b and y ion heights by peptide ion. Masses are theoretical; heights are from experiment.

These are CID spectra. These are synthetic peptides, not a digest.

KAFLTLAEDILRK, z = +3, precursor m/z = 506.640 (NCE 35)
  695.409 / 999 [y12++]
  659.890 / 480 [y11++]
  416.298 / 202 [y3]
  644.409 / 202 [y5]
  529.382 / 177 [y4]
  686.403 / 164 [b12++]
  422.748 / 139 [y7++]
  265.195 / 126 [y4++]
  674.424 / 126 [b6]
  773.452 / 126 [y6]
  322.708 / 101 [y5++]
  586.356 / 101 [y10++]
  479.290 / 89 [y8++]
  495.269 / 89 [b9++]
  844.489 / 89 [y7]
  387.229 / 76 [y6++]
  745.461 / 76 [b7]
  989.530 / 63 [b9]
  561.340 / 51 [b5]
  303.214 / 38 [y2]
  460.292 / 25 [b4]
  874.503 / 25 [b8]
  957.573 / 25 [y8]
  437.755 / 13 [b8++]
  1058.620 / 13 [y9]

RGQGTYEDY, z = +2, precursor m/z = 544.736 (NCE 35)
  907.390 / 999 [b8]
  792.363 / 839 [b7]
  454.199 / 470 [b8++]
  297.108 / 440 [y2]
  663.321 / 350 [b6]
  500.258 / 320 [b5]
  182.081 / 250 [y1]
  589.214 / 190 [y4]
  426.151 / 100 [y3]
  396.685 / 90 [b7++]
  342.188 / 70 [b3]
  250.632 / 60 [b5++]
  747.283 / 60 [y6]
  399.210 / 40 [b4]
  875.342 / 30 [y7]
  214.130 / 20 [b2]
  690.262 / 20 [y5]

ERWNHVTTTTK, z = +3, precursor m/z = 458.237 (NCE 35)
  551.304 / 999 [y5]
  362.170 / 689 [b5++]
  411.704 / 619 [b6++]
  586.273 / 539 [b4]
  650.372 / 280 [y6]
  723.332 / 240 [b5]
  450.256 / 140 [y4]
  394.219 / 100 [y7++]
  613.799 / 70 [b10++]
  349.208 / 50 [y3]
  563.275 / 50 [b9++]
  512.752 / 40 [b8++]
  544.280 / 40 [y9++]
  147.113 / 30 [y1]
  248.160 / 30 [y2]
  325.690 / 30 [y6++]
  286.151 / 20 [b2]
  822.401 / 20 [b6]
  462.228 / 10 [b7++]
  622.331 / 10 [y10++]

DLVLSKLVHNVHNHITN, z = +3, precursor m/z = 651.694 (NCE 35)
  860.486 / 999 [b15++]
  803.944 / 559 [b14++]
  862.981 / 470 [y15++]
  813.447 / 400 [y14++]
  756.905 / 220 [y13++]
  735.353 / 190 [y6]
  911.010 / 170 [b16++]
  229.118 / 150 [b2]
  328.187 / 140 [b3]
  234.108 / 110 [y2]
  543.265 / 80 [y9++]
  713.389 / 80 [y12++]
  560.330 / 70 [b10++]
  598.294 / 70 [y5]
  678.393 / 60 [b12++]
  503.308 / 50 [b9++]
  868.550 / 50 [b8]
  948.465 / 50 [y8]
  441.271 / 40 [b4]
  484.251 / 40 [y4]
  834.422 / 40 [y7]
  474.736 / 30 [y8++]
  528.303 / 30 [b5]
  592.800 / 30 [y10++]
  609.864 / 30 [b11++]
  769.482 / 30 [b7]
  1005.609 / 30 [b9]
  347.193 / 20 [y3]
  1085.524 / 20 [y9]
  919.523 / 10 [y16++]

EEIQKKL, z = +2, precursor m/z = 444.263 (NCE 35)
  378.716 / 999 [b6++]
  388.292 / 932 [y3]
  629.434 / 455 [y5]
  379.742 / 377 [y6++]
  259.092 / 300 [b2]
  260.197 / 278 [y2]
  516.350 / 266 [y4]
  756.425 / 222 [b6]
  315.221 / 166 [y5++]
  372.177 / 100 [b3]
  500.235 / 89 [b4]
  628.330 / 89 [b5]
  132.102 / 67 [y1]
  758.477 / 33 [y6]

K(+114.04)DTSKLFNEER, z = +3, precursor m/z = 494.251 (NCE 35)
  562.291 / 999 [y9++]
  619.804 / 859 [y10++]
  547.247 / 839 [y4]
  467.753 / 669 [b7++]
  304.162 / 629 [y2]
  694.315 / 619 [y5]
  674.347 / 400 [b5]
  394.219 / 270 [b6++]
  589.296 / 270 [b9++]
  433.204 / 250 [y3]
  358.172 / 230 [b2]
  404.203 / 220 [y6++]
  511.767 / 170 [y8++]
  807.400 / 170 [y6]
  459.220 / 150 [b3]
  175.119 / 110 [y1]
  347.661 / 110 [y5++]
  546.252 / 110 [b4]
  787.431 / 100 [b6]
  653.817 / 80 [b10++]
  524.775 / 70 [b8++]
  934.499 / 50 [b7]
  274.127 / 30 [y4++]
  337.677 / 30 [b5++]
  179.590 / 20 [b2++]
  217.106 / 20 [y3++]
  230.114 / 20 [b3++]
  935.495 / 20 [y7]

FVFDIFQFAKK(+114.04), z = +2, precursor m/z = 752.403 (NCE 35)
  882.483 / 999 [y6]
  629.335 / 579 [y9++]
  607.356 / 500 [y4]
  389.251 / 300 [y2]
  622.324 / 290 [b5]
  735.415 / 280 [y5]
  1257.663 / 250 [y9]
  460.288 / 240 [y3]
  261.156 / 230 [y1]
  509.239 / 230 [b4]
  1115.556 / 220 [b9]
  1110.594 / 200 [y8]
  995.567 / 180 [y7]
  897.451 / 130 [b7]
  1044.519 / 130 [b8]
  1243.651 / 110 [b10]
  247.144 / 90 [b2]
  769.392 / 90 [b6]
  394.213 / 40 [b3]
  678.869 / 40 [y10++]
  498.287 / 20 [y7++]
  441.745 / 10 [y6++]
  555.801 / 10 [y8++]

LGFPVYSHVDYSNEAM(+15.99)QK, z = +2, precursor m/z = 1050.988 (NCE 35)
  892.401 / 999 [y15++]
  1101.452 / 395 [y9]
  986.425 / 372 [y8]
  1115.552 / 325 [b10]
  1000.525 / 302 [b9]
  1424.611 / 279 [y12]
  965.936 / 256 [y16++]
  1337.579 / 256 [y11]
  1200.520 / 209 [y10]
  823.361 / 186 [y7]
  901.457 / 186 [b8]
  1278.615 / 139 [b11]
  1587.674 / 139 [y13]
  1608.733 / 116 [b14]
  493.244 / 93 [y4]
  677.366 / 93 [b6]
  736.329 / 70 [y6]
  994.446 / 70 [y17++]
  1365.647 / 70 [b12]
  1679.770 / 70 [b15]
  514.302 / 46 [b5]
  622.286 / 46 [y5]
  683.327 / 46 [b12++]
  794.341 / 46 [y13++]
  977.936 / 46 [b17++]
  1479.690 / 46 [b13]
  1826.805 / 46 [b16]
  422.207 / 23 [y3]
  764.398 / 23 [b7]
  840.389 / 23 [b15++]
  843.875 / 23 [y14++]

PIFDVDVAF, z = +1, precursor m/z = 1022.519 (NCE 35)
  857.440 / 999 [b8]
  786.403 / 689 [b7]
  687.335 / 549 [b6]
  473.239 / 430 [b4]
  572.308 / 230 [b5]
  812.383 / 60 [y7]
  358.213 / 40 [b3]

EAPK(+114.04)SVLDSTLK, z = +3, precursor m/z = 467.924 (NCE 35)
  676.388 / 999 [y6]
  563.304 / 569 [y5]
  338.697 / 430 [y6++]
  601.343 / 220 [y10++]
  448.277 / 180 [y4]
  388.232 / 100 [y7++]
  420.235 / 70 [b7++]
  201.087 / 60 [b2]
  314.158 / 60 [b5++]
  363.693 / 50 [b6++]
  431.748 / 50 [y8++]
  636.862 / 50 [y11++]
  628.330 / 40 [b11++]
  147.113 / 30 [y1]
  361.245 / 30 [y3]
  571.788 / 20 [b10++]
  627.310 / 20 [b5]
  726.378 / 20 [b6]
  775.456 / 20 [y7]
  260.197 / 10 [y2]

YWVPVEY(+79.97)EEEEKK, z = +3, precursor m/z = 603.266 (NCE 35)
  729.824 / 999 [y11++]
  680.289 / 519 [y10++]
  350.150 / 280 [b2]
  822.863 / 120 [y12++]
  449.218 / 70 [b3]
  582.229 / 30 [y8++]
  631.763 / 20 [y9++]
  275.208 / 10 [y2]
  517.708 / 10 [y7++]
  546.271 / 10 [b4]